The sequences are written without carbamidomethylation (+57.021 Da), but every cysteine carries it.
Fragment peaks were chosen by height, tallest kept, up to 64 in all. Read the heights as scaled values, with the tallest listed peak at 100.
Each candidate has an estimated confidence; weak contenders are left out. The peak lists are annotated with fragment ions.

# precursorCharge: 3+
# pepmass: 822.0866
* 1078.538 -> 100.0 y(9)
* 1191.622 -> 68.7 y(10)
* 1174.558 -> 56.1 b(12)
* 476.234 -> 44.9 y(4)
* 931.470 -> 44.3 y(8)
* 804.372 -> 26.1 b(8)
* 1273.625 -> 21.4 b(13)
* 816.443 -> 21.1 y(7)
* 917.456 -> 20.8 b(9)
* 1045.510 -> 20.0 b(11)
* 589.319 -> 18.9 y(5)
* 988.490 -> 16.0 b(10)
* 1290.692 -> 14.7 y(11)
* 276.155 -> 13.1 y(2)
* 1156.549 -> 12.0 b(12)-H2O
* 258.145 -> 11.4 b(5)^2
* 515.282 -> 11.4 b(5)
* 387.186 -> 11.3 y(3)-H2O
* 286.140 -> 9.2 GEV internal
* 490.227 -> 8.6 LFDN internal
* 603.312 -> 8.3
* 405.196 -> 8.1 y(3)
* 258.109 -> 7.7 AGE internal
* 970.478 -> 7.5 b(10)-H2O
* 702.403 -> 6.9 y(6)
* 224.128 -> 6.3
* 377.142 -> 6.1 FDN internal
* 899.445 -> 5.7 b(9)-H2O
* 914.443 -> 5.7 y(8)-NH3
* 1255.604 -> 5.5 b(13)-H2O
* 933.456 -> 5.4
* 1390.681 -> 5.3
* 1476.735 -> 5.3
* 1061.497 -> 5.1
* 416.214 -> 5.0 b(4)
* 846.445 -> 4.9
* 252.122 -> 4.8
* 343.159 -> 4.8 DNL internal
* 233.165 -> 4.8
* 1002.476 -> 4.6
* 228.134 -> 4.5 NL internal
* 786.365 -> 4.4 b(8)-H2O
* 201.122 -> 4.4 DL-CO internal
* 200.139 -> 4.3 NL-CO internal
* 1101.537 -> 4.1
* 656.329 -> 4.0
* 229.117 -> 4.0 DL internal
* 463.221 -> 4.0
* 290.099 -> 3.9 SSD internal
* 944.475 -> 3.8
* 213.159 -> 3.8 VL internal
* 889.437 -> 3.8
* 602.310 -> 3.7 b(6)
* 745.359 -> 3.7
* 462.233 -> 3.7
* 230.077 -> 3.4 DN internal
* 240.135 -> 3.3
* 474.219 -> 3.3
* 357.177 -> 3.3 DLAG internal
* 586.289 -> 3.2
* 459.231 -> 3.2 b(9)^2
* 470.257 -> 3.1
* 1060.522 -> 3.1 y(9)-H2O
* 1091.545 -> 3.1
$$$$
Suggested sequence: ATKDVSSDLAGEVLFDNLIAEEK (confidence 99%)
Theoretical neutral mass: 2463.2381 Da
Matched intensity: 87%
Bonds covered: 17 of 22
Observed mass: 2463.238 Da
Stretches of unproven order: A1-D4, S7-D8, E22-K23

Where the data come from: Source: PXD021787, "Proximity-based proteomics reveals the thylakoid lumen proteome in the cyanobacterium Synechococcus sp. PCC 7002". Species listed for the study: Synechococcus sp. and Picosynechococcus sp. PCC 7002. Sample details: strain: PCC 7002; material: cells; medium: A+ medium, 37 °C, continuous light; treatment: biotin-phenol 2.5 mM 30 min then H2O2 10 mM 1 min (APEX2 labelling); extract: streptavidin enrichment of biotinylated proteins, on-bead trypsin digest. The protein sample was treated with trypsin for digestion. Measurements were performed with Q Exactive HF-X as the instrument. Where isotope peaks gave a fragment's charge, it was converted to its singly charged m/z.